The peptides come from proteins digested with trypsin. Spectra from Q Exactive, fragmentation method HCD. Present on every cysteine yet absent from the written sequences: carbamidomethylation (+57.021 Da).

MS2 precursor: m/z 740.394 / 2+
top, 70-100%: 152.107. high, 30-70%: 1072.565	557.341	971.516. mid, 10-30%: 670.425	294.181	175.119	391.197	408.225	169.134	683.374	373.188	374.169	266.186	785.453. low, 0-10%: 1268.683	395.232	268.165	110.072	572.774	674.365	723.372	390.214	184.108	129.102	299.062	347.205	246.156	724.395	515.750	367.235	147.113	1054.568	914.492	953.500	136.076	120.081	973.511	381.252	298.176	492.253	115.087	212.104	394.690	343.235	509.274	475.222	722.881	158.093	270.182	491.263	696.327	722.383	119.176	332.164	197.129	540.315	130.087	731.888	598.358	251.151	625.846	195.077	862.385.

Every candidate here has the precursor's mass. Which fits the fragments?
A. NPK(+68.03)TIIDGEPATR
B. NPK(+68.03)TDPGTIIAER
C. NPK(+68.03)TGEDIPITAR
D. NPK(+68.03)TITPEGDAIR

C, namely NPK(+68.03)TGEDIPITAR.

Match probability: 0.99
Peak identities:
175.119,y1
246.156,y2
347.205,y3
557.341,y5
670.425,y6
785.453,y7
914.492,y8
971.516,y9
1072.565,y10
1268.683,y11
683.374,y12 2+
212.104,b2
408.225,b3
509.274,b4
158.093,y1-NH3
540.315,y5-NH3
953.500,y9-H2O
625.846,y11-H2O 2+
674.365,y12-H2O 2+
195.077,b2-NH3
390.214,b3-H2O
391.197,b3-NH3
491.263,b4-H2O
184.108,a2
731.888,p-NH3 2+
266.186,internal-PK(+68.03)-CO
270.182,internal-K(+68.03)T-CO
294.181,internal-PK(+68.03)
298.176,internal-K(+68.03)T
395.232,internal-PK(+68.03)T